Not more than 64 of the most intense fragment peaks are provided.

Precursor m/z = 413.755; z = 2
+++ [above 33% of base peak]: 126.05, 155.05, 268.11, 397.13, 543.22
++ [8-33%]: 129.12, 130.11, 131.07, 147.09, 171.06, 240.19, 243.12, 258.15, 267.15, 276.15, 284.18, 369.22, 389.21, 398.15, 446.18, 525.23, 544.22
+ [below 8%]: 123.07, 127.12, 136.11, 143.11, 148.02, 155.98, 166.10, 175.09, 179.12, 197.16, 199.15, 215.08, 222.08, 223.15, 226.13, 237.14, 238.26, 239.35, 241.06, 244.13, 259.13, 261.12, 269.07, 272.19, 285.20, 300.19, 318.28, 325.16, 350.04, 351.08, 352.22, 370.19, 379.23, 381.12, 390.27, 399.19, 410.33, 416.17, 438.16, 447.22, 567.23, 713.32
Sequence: LK(ac)PGLEK
ID confidence: 50%
Not ruled out: (ac)-LKPGLEK - 45%
Positional isomers that this scan does not fully resolve.
Neutral mass: 825.495 Da
Fragment matches under the best match: y_1 = 147.09, y_2 = 276.15, y_3 = 389.21, y_4 = 446.18, y_5 = 543.22, y_6 = 713.32, b_2 = 284.18, b_4 = 438.16, y_1-H2O = 129.12, y_2-H2O = 258.15, y_5-H2O = 525.23, b_2-NH3 = 267.15, y_3 M+1 = 390.27, y_4 M+1 = 447.22, y_5 M+1 = 544.22

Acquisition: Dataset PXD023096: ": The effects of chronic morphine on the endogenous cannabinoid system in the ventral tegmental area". This one is from Rattus norvegicus. Sample conditions: strain: Sprague Dawley; material: ventral tegmental area tissue; extract: RIPA lysate, SDS-PAGE in-gel trypsin digest. Instrument = Orbitrap Fusion Lumos. Expect fragment mass errors of up to 0.5 m/z.